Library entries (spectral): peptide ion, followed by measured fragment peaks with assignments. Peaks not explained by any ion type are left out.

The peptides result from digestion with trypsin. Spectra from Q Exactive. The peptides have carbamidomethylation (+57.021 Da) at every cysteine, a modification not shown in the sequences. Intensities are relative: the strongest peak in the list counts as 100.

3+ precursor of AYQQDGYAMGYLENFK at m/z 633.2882
101.070;6 <immonium Q>
102.056;2 <immonium E>
104.054;18 <immonium M>
120.082;14 <immonium F>
129.103;12 <y1-H2O+>
130.087;5 <y1-NH3+>
136.076;100 <immonium Y>
147.113;9 <y1+>
175.090;3 <int. AM-CO>
193.098;9 <int. GY-CO>
203.085;1 <int. AM>
207.114;10 <a2+>
215.140;3 <int. LE-CO>
221.093;5 <int. GY>
234.124;4 <int. NF-CO>
235.108;3 <b2+>
243.135;6 <int. LE>
244.093;5 <int. QD>
257.125;3 <int. QQ>
262.119;2 <int. NF>
277.154;4 <y2-NH3+>
292.131;5 <int. YQ>
294.182;8 <y2+>
334.178;2 <int. GYL>
336.121;2 <int. DGY>
352.133;2 <int. MGY>
357.177;4 <int. LEN>
372.154;1 <int. QQD>
391.202;1 <y3-NH3+>
406.198;1 <int. YLE>
408.225;11 <y3+>
520.244;2 <y4-NH3+>
537.269;10 <y4+>
646.253;3 <b6-NH3+>
650.352;12 <y5+>
663.280;2 <b6+>
813.417;3 <y6+>
826.334;2 <b7+>
870.438;17 <y7+>
Assignment confidence: 99%